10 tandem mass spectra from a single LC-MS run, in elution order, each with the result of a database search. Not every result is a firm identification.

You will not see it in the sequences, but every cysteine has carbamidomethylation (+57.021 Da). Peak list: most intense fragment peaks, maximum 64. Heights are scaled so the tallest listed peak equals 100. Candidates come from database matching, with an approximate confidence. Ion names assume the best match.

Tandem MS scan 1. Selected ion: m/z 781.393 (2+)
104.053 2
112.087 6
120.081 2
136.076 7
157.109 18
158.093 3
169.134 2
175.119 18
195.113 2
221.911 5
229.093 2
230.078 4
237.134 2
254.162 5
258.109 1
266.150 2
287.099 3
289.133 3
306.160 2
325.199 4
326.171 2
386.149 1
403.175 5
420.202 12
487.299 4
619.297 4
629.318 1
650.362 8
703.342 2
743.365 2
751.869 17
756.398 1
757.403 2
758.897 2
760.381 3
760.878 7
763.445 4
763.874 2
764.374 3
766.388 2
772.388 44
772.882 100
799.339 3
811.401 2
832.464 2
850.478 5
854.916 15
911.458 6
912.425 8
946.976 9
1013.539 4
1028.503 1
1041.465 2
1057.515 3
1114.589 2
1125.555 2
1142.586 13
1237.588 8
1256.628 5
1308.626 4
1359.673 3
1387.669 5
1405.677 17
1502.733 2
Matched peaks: 175.119 is y1; 306.160 is y2; 420.202 is y3; 799.339 is y6; 912.425 is y7; 1041.465 is y8; 1237.588 is y10; 619.297 is y10 2+; 1308.626 is y11; 1405.677 is y12; 703.342 is y12 2+; 254.162 is b2; 325.199 is b3; 650.362 is b6; 763.445 is b7; 850.478 is b8; 1013.539 is b9; 1142.586 is b10; 1256.628 is b11; 1387.669 is b12; 157.109 is y1-H2O; 158.093 is y1-NH3; 289.133 is y2-NH3; 403.175 is y3-NH3; 237.134 is b2-NH3; 832.464 is b8-H2O; 1125.555 is b10-NH3; 1114.589 is a10; 1359.673 is a12; 772.388 is p-H2O 2+; 772.882 is p-NH3 2+; 266.150 is int PAP; 326.171 is int PVE; 104.053 is Imm-M; 112.087 is Imm-R-NH3; 136.076 is Imm-Y
Sequences that fit:
#1 RPAPVEISYENMR - 99%
Matched intensity: 76% | Protein: Protein tyrosine phosphatase type IVA 2 (PTP4A2, Q12974) | Position in protein: 3-15 | Order taken from the database: P4-V5

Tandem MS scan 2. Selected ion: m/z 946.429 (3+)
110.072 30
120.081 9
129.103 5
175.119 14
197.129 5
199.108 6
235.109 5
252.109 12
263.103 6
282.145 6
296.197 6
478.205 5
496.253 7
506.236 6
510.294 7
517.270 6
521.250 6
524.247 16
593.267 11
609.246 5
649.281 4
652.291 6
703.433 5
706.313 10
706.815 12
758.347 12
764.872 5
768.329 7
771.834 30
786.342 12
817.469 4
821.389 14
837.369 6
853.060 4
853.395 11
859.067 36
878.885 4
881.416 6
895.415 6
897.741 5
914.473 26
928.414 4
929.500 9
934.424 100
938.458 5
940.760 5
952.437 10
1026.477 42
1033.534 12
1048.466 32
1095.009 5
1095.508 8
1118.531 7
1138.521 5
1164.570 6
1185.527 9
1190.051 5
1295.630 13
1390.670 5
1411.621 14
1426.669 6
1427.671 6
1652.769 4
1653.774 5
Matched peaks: 175.119 is y1; 521.250 is y5; 652.291 is y6; 837.369 is y8; 934.424 is y9; 1048.466 is y10; 1185.527 is y11; 593.267 is y11 2+; 1411.621 is y13; 706.313 is y13 2+; 771.834 is y14 2+; 878.885 is y16 2+; 928.414 is y17 2+; 1026.477 is y19 2+; 1095.009 is y20 2+; 1138.521 is y21 2+; 859.067 is y24 3+; 263.103 is b2; 649.281 is b6; 786.342 is b7; 1295.630 is b12; 1426.669 is b13; 1652.769 is b15; 895.415 is b16 2+; 952.437 is b17 2+; 768.329 is b7-H2O; 235.109 is a2; 758.347 is a7; 940.760 is p-NH3 3+; 197.129 is int PV; 199.108 is int PT; 252.109 is int HN; 296.197 is int PVV; 478.205 is int PEHN; 510.294 is int PVVVD; 524.247 is int PTTSH; 110.072 is Imm-H; 120.081 is Imm-F; 706.815 is y13 2+ iso1; 1095.508 is y20 2+ iso1; 1427.671 is b13 iso1; 1653.774 is b15 iso1
Sequences that fit:
#1 FDPTTSHPVVVDMPEHNPGQMGGTMR - 99%
Matched intensity: 77% | Protein: CTP synthase 1 (CTPS1, P17812) | Position in protein: 424-449 | Order taken from the database: F1-D2, P3-T5, P8-V9, V11-D12, P14-E15, G19-Q20, G22-M25

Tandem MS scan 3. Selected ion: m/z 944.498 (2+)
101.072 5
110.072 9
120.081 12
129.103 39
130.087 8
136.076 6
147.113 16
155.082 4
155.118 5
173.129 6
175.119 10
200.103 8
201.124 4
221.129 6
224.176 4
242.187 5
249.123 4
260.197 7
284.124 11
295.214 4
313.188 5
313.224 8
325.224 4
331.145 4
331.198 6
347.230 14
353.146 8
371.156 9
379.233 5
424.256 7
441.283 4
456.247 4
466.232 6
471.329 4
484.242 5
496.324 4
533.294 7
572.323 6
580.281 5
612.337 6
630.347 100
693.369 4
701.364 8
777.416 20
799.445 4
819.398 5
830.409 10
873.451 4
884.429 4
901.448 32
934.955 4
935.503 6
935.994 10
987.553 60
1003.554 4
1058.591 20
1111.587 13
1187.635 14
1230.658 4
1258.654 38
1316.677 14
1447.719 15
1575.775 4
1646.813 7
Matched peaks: 147.113 is y1; 260.197 is y2; 347.230 is y3; 533.294 is y5; 630.347 is y6; 777.416 is y7; 987.553 is y9; 1058.591 is y10; 1187.635 is y11; 1316.677 is y12; 1447.719 is y13; 1575.775 is y14; 1646.813 is y15; 242.187 is b2; 313.224 is b3; 441.283 is b4; 572.323 is b5; 701.364 is b6; 830.409 is b7; 901.448 is b8; 1111.587 is b10; 1258.654 is b11; 129.103 is y1-H2O; 130.087 is y1-NH3; 612.337 is y6-H2O; 224.176 is b2-H2O; 295.214 is b3-H2O; 424.256 is b4-NH3; 873.451 is a8; 1230.658 is a11; 935.503 is p-H2O 2+; 935.994 is p-NH3 2+; 155.082 is int PG; 173.129 is int SI-CO; 200.103 is int AQ; 201.124 is int SI; 284.124 is int PGE; 313.188 is int LAQ; 331.145 is int AQM; 371.156 is int PGES; 484.242 is int PGESI; 101.072 is Imm-Q; 120.081 is Imm-F
Sequences that fit:
#1 KLAQMEEAPLFPGESIK - 99%
Matched intensity: 84% | Protein: Phosphatidylinositol-3-phosphate phosphatase MTMR1 (MTMR1, Q13613) | Position in protein: 91-107 | Order taken from the database: K1-L2, P9-L10, G13-E14

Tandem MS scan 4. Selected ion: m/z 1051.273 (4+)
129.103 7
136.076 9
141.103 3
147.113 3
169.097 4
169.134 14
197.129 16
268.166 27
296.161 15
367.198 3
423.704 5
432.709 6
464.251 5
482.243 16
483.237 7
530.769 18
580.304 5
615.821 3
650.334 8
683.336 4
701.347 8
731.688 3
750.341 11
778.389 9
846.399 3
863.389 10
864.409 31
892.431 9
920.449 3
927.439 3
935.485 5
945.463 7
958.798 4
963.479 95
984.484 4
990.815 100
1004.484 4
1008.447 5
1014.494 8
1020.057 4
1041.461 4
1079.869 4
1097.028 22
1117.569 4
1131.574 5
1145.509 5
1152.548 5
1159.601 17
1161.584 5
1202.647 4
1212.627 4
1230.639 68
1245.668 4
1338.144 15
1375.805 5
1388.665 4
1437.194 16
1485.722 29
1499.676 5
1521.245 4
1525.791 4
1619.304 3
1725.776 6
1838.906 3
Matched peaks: 147.113 is y1; 650.334 is y6; 1008.447 is y9; 1145.509 is y10; 1499.676 is y13; 750.341 is y13 2+; 1725.776 is y15; 863.389 is y15 2+; 927.439 is y16 2+; 1097.028 is y19 2+; 731.688 is y19 3+; 1338.144 is y23 2+; 892.431 is y23 3+; 1388.665 is y24 2+; 1437.194 is y25 2+; 1485.722 is y26 2+; 990.815 is y26 3+; 1521.245 is y27 2+; 1014.494 is y27 3+; 1619.304 is y29 2+; 1079.869 is y29 3+; 483.237 is b9 2+; 1161.584 is b11; 129.103 is y1-H2O; 1152.548 is y20-NH3 2+; 1230.639 is b23-NH3 2+; 141.103 is int AP-CO; 169.097 is int AP; 169.134 is int VP-CO; 197.129 is int VP; 268.166 is int PVA; 296.161 is int PPT; 367.198 is int APPT; 464.251 is int PPTPA; 136.076 is Imm-Y
Sequences that fit:
#1 [Acetyl]-KGSESATYVPVAPPTPAWQPEIKPEPAWHDQDETSSVK - 75%
#2 K[Acetyl]GSESATYVPVAPPTPAWQPEIKPEPAWHDQDETSSVK - 15%
Too few site-determining ions to place the modification firmly.
Protein: La-related protein 1 (LARP1, Q6PKG0) | Position in protein: 289-326

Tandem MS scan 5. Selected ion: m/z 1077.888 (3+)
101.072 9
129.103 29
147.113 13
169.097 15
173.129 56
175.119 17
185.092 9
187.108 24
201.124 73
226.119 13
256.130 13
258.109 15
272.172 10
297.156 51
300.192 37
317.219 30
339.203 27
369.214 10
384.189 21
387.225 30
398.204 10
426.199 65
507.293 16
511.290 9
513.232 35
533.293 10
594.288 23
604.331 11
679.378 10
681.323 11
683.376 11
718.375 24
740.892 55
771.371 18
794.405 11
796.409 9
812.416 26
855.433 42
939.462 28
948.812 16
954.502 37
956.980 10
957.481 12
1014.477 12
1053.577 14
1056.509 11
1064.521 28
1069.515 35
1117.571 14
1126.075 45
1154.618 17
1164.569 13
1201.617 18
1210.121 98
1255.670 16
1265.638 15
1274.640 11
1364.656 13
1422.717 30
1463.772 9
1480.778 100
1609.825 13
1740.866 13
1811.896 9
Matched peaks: 147.113 is y1; 317.219 is y3; 533.293 is y5; 604.331 is y6; 718.375 is y7; 855.433 is y8; 954.502 is y9; 1053.577 is y10; 1154.618 is y11; 1255.670 is y12; 1480.778 is y14; 740.892 is y14 2+; 1609.825 is y15; 1740.866 is y16; 1811.896 is y17; 956.980 is y18 2+; 1126.075 is y21 2+; 1210.121 is y23 2+; 1274.640 is y24 2+; 1422.717 is y27 2+; 201.124 is b2; 300.192 is b3; 387.225 is b4; 683.376 is b7; 812.416 is b8; 129.103 is y1-H2O; 796.409 is y15-H2O 2+; 1117.571 is y21-NH3 2+; 1201.617 is y23-NH3 2+; 1265.638 is y24-H2O 2+; 369.214 is b4-H2O; 794.405 is b8-H2O; 173.129 is a2; 169.097 is int PA; 185.092 is int SP; 187.108 is int VS; 226.119 is int PQ; 256.130 is int SPA; 258.109 is int QE; 297.156 is int PAQ; 339.203 is int PLQ; 384.189 is int SPAQ; 426.199 is int PAQE; 507.293 is int PAPLQ; 511.290 is int PLQTA; 594.288 is int PAQEPA; 101.072 is Imm-Q; 957.481 is y18 2+ iso1
Sequences that fit:
#1 SLVSPAQEPAPLQTAMEPQTTVVHNATDGIK isolated at M+1 - 90%
Matched intensity: 82% | Protein: Calcium/calmodulin-dependent protein kinase type II subunit gamma (CAMK2G, Q13555) | Position in protein: 349-379 | Order taken from the database: S1-L2, P5-Q7, P9-A10, P11-Q13, P18-Q19, T27-D28, G29-I30

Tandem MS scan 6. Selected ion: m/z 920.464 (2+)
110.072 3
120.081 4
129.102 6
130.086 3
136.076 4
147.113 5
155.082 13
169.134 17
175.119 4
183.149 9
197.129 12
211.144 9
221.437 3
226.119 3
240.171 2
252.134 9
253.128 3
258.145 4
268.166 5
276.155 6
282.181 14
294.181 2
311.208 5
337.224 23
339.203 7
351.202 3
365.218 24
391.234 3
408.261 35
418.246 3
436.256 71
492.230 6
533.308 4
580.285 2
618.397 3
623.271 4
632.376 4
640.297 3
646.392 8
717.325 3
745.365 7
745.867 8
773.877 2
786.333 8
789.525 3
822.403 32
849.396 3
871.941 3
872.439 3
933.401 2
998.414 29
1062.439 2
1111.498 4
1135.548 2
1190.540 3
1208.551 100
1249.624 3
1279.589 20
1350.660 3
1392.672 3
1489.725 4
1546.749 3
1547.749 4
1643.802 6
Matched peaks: 147.113 is y1; 276.155 is y2; 492.230 is y4; 623.271 is y5; 786.333 is y6; 998.414 is y8; 1111.498 is y9; 1208.551 is y10; 1279.589 is y11; 640.297 is y11 2+; 1392.672 is y12; 1489.725 is y13; 745.365 is y13 2+; 1546.749 is y14; 773.877 is y14 2+; 1643.802 is y15; 822.403 is y15 2+; 871.941 is y16 2+; 197.129 is b2; 294.181 is b3; 351.202 is b4; 632.376 is b7; 129.102 is y1-H2O; 130.086 is y1-NH3; 258.145 is y2-H2O; 1190.540 is y10-H2O; 169.134 is a2; 155.082 is int PG; 183.149 is int PL-CO; 211.144 is int PL; 252.134 is int PGP; 268.166 is int GPL; 282.181 is int PLA; 339.203 is int GPLA; 365.218 is int PGPL; 436.256 is int PGPLA; 533.308 is int PGPLAP; 717.325 is int PLPDYM; 136.076 is Imm-Y; 745.867 is y13 2+ iso1; 872.439 is y16 2+ iso1; 1547.749 is y14 iso1
Sequences that fit:
#1 PVPGPLAPLPDYMSEEK - 99%
Matched intensity: 80% | Protein: Pre-mRNA-processing-splicing factor 8 (PRPF8, Q6P2Q9) | Position in protein: 13-29 | Order taken from the database: P10-D11, S14-E15

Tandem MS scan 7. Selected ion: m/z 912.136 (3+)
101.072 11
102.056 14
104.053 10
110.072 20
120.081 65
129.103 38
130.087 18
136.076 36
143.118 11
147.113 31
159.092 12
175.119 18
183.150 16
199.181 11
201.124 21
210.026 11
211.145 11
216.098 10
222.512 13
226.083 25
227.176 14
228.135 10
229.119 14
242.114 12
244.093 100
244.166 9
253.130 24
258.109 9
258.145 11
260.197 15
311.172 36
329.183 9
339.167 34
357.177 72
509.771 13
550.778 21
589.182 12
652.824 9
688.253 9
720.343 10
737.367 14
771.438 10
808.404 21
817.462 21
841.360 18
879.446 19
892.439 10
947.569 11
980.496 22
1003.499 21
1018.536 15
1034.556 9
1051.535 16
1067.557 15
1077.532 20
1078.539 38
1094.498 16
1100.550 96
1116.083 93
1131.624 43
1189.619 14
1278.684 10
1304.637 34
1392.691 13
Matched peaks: 147.113 is y1; 260.197 is y2; 720.343 is y6; 1003.499 is y9; 1100.550 is y10; 550.778 is y10 2+; 1067.557 is y20 2+; 1189.619 is y22 2+; 244.093 is b2; 357.177 is b3; 1116.083 is b21 2+; 129.103 is y1-H2O; 130.087 is y1-NH3; 226.083 is b2-H2O; 339.167 is b3-H2O; 102.056 is a1; 216.098 is a2; 329.183 is a3; 183.150 is int IP-CO; 201.124 is int LS; 211.145 is int IP; 228.135 is int NI; 229.119 is int DL; 110.072 is Imm-H; 120.081 is Imm-F
Sequences that fit:
#1 Q[Deamidated]NIFPPSATLHLSNIPPSVSEEDLK - 80%
#2 QN[Deamidated]IFPPSATLHLSNIPPSVSEEDLK - 10%
Too few site-determining ions to place the modification firmly.
Protein: Polypyrimidine tract-binding protein 1 (PTBP1, P26599) | Position in protein: 473-497

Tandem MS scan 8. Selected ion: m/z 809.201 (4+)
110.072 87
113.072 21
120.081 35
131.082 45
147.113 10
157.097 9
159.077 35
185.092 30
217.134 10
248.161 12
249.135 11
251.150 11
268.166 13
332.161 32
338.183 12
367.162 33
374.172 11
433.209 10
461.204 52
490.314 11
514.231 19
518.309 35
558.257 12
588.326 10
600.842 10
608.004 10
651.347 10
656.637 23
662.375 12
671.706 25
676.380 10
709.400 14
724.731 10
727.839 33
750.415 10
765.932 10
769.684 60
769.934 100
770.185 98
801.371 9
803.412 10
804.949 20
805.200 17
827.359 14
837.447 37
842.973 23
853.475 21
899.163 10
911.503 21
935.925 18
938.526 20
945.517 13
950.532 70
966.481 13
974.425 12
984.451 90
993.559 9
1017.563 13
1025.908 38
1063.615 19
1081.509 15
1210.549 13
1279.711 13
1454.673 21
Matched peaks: 147.113 is y1; 248.161 is y2; 651.347 is y5; 750.415 is y6; 837.447 is y7; 950.532 is y8; 1063.615 is y9; 600.842 is y10 2+; 842.973 is y15 2+; 911.503 is y16 2+; 608.004 is y16 3+; 1279.711 is y23 2+; 853.475 is y23 3+; 899.163 is y24 3+; 993.559 is y27 3+; 1025.908 is y28 3+; 769.684 is y28 4+; 159.077 is b2; 676.380 is b7; 1017.563 is b20 2+; 131.082 is a2; 804.949 is p-NH3 4+; 268.166 is int PGL; 338.183 is int LHS; 518.309 is int PGLLH; 110.072 is Imm-H; 120.081 is Imm-F; 769.934 is y28 4+ iso1; 770.185 is y28 4+ iso2; 805.200 is p-NH3 4+ iso1
Sequences that fit:
#1 GTPGLLHPQTSPLLHSLVGQHILSVQQFTK - 90%
Matched intensity: 58% | Protein: Multifunctional protein CAD (CAD, P27708) | Position in protein: 1905-1934 | Order taken from the database: G1-T2, G4-L6, P8-L14, S16-Q20, Q26-F28

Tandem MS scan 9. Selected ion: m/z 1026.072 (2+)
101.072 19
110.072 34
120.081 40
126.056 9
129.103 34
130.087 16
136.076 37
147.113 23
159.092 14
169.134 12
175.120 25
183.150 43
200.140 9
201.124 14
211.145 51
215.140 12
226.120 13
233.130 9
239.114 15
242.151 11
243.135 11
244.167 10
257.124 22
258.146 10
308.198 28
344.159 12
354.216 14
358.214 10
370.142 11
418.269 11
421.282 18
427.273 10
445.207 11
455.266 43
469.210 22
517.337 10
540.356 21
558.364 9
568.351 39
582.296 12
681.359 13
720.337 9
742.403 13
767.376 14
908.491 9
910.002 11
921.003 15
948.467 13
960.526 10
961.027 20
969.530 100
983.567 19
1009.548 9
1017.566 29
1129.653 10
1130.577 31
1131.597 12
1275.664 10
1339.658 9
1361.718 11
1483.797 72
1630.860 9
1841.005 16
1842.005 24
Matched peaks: 257.124 is y2; 344.159 is y3; 445.207 is y4; 720.337 is y6; 1130.577 is y10; 1483.797 is y13; 742.403 is y13 2+; 1630.860 is y14; 1841.005 is y16; 921.003 is y16 2+; 969.530 is y17 2+; 211.145 is b2; 308.198 is b3; 421.282 is b4; 568.351 is b5; 239.114 is y2-H2O; 960.526 is y17-H2O 2+; 961.027 is y17-NH3 2+; 183.150 is a2; 540.356 is a5; 1017.566 is p-NH3 2+; 201.124 is int LS; 226.120 is int PQ; 354.216 is int PQK; 358.214 is int PLF; 455.266 is int PPLF; 101.072 is Imm-Q; 110.072 is Imm-H; 120.081 is Imm-F; 1842.005 is y16 iso1
Sequences that fit:
#1 IPPLFPQKPLSLFQTSHT - 99%
Matched intensity: 63% | Protein: Cell cycle and apoptosis regulator protein 2 (CCAR2, Q8N163) | Position in protein: 155-172 | Order taken from the database: P6-K8, P9-L12, F13-Q14, H17-T18

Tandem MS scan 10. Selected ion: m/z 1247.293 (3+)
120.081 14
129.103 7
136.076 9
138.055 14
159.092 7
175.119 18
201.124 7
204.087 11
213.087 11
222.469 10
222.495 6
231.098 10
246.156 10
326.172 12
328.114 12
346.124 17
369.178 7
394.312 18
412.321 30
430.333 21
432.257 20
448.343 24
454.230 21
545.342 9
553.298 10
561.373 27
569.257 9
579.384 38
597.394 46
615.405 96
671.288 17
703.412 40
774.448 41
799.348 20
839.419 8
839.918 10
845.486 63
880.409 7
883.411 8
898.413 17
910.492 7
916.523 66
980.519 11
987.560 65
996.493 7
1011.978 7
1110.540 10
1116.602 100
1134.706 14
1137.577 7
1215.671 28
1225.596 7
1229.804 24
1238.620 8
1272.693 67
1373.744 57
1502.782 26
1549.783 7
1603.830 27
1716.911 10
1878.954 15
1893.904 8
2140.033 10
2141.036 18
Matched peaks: 175.119 is y1; 246.156 is y2; 432.257 is y4; 545.342 is y5; 703.412 is y7; 774.448 is y8; 845.486 is y9; 916.523 is y10; 987.560 is y11; 1116.602 is y12; 1215.671 is y13; 1272.693 is y14; 1373.744 is y15; 1502.782 is y16; 1603.830 is y17; 1716.911 is y18; 231.098 is b2; 346.124 is b3; 671.288 is b6; 799.348 is b7; 898.413 is b8; 1893.904 is b17; 1011.978 is b18 2+; 213.087 is b2-H2O; 328.114 is b3-H2O; 880.409 is b8-H2O; 1110.540 is b20-NH3 2+; 201.124 is int TV; 326.172 is int PDL; 454.230 is int PDLQ; 553.298 is int PDLQV
Sequences that fit:
#1 TEDPDLQVSAMQHQTVLELTETGVEAAAASAISVAR isolated at M+1 - 90%
Matched intensity: 60% | Protein: Plasma protease C1 inhibitor (SERPING1, P05155) | Position in protein: 431-466 | Order taken from the database: T1-E2, P4-L6, S9-L17, S30-A31, S33-V34

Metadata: Sample species: Homo sapiens. The sample: material: bladder tissue; method: LC-MS/MS, Q Exactive HF. Precursors were fragmented using HCD.